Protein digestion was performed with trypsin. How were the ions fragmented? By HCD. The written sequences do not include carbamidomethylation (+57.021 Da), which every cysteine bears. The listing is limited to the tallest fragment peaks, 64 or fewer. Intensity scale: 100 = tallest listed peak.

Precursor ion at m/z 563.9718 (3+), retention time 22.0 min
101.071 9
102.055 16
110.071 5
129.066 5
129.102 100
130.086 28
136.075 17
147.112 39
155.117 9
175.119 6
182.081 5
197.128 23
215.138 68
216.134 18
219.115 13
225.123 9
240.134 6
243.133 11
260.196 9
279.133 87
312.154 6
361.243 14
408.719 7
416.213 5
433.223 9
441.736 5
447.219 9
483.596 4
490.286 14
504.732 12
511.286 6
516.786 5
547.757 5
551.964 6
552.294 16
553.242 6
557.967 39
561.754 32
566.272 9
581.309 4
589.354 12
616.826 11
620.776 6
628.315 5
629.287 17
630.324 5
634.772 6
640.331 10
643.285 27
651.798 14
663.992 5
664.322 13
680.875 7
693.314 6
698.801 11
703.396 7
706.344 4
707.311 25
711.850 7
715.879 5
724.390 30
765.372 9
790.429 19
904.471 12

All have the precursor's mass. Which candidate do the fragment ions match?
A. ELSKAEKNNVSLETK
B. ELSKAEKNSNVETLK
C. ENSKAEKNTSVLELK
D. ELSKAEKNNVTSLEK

Best fit: B
Match counts for b and y ions: 10 for A, 14 for B, 2 for C and 9 for D.

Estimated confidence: firm
Labelled peaks:
147.112 → y1
260.196 → y2
361.243 → y3
490.286 → y4
589.354 → y5
703.396 → y6
790.429 → y7
904.471 → y8
516.786 → y9^2
581.309 → y10^2
616.826 → y11^2
680.875 → y12^2
724.390 → y13^2
243.133 → b2
129.102 → y1-H2O
130.086 → y1-NH3
715.879 → y13-NH3^2
225.123 → b2-H2O
312.154 → b3-H2O
511.286 → b5-H2O
640.331 → b6-H2O
441.736 → b8-H2O^2
102.055 → a1
215.138 → a2
557.967 → prec-H2O^3
416.213 → internal SKAE